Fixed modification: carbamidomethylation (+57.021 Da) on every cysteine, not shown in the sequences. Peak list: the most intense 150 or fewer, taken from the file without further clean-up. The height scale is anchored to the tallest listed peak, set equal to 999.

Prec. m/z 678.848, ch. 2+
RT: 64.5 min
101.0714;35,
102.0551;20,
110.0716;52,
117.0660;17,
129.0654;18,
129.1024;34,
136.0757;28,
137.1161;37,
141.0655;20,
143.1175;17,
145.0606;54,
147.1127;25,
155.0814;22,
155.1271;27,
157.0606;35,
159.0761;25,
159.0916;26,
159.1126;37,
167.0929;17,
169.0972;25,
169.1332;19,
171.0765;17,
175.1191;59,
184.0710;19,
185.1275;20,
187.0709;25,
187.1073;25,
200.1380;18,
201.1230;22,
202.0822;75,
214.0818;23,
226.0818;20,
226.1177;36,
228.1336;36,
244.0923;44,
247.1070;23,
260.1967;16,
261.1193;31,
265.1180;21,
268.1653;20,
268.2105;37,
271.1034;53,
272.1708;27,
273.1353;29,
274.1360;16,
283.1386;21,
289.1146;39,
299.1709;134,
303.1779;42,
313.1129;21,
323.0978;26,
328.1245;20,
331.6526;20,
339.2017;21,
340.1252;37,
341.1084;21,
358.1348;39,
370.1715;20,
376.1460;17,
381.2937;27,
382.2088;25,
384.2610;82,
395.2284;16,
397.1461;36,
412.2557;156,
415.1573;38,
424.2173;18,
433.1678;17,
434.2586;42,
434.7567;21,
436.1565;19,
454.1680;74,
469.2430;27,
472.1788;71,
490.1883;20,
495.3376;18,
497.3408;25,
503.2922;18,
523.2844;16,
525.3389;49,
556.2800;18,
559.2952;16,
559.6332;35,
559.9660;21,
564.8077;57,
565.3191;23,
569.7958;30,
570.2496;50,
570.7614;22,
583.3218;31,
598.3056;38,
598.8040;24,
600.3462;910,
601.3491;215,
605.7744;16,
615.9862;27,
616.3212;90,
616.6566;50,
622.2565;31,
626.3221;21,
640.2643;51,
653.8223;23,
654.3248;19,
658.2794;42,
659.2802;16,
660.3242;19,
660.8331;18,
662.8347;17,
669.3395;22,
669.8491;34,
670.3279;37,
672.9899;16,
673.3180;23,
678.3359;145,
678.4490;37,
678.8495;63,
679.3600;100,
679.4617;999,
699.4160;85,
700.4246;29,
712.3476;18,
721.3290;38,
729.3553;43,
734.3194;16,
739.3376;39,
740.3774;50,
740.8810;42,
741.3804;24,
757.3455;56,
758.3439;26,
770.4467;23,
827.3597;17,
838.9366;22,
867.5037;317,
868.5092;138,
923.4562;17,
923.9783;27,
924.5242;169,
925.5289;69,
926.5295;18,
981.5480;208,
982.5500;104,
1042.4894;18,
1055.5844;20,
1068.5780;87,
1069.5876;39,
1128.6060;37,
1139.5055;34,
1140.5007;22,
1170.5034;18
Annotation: 175.12 [y1] | 303.18 [y2] | 503.29 [y4] | 600.35 [y5] | 699.42 [y6] | 770.45 [y7] | 867.50 [y8] | 434.26 [y8++] | 924.52 [y9] | 981.55 [y10] | 1068.58 [y11] | 145.06 [b2] | 202.08 [b3] | 289.11 [b4] | 376.15 [b5] | 433.17 [b6] | 490.19 [b7] | 658.28 [b9] | 757.35 [b10] | 583.32 [y5-NH3] | 569.80 [y12-NH3++] | 598.31 [y13-NH3++] | 626.32 [y14-H2O++] | 184.07 [b3-H2O] | 271.10 [b4-H2O] | 358.13 [b5-H2O] | 415.16 [b6-H2O] | 472.18 [b7-H2O] | 640.26 [b9-H2O] | 739.34 [b10-H2O] | 117.07 [a2] | 261.12 [a4] | 729.36 [a10] | 670.33 [p-NH3++] | 678.85 [p++] | 155.08 [internal GP] | 169.10 [internal PA] | 200.14 [internal VQ-CO] | 201.12 [internal TV] | 226.12 [internal GPA] | 228.13 [internal VQ] | 268.17 [internal PAV] | 283.14 [internal GGPA] | 101.07 [imm(Q)] | 434.76 [y8++ M+1] | 598.80 [y13-NH3++ M+1] | 601.35 [y5 M+1] | 659.28 [b9 M+1] | 700.42 [y6 M+1] | 758.34 [b10 M+1] | 868.51 [y8 M+1] | 925.53 [y9 M+1] | 926.53 [y9 M+2] | 982.55 [y10 M+1] | 1069.59 [y11 M+1]
Match: SGGSSGGPAVPTVQR, 99%
Chemical formula: C55H93N19O21; Protein match: Staphylococcal nuclease domain-containing protein 1 (SND1, Q7KZF4); Residues: 7-21; Organism: Homo sapiens; Precursor neutral mass: 1355.681 Da; Stretches of unproven order: S1-G2, T12-V13

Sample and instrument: This sample is of Homo sapiens origin. Fragmented by HCD.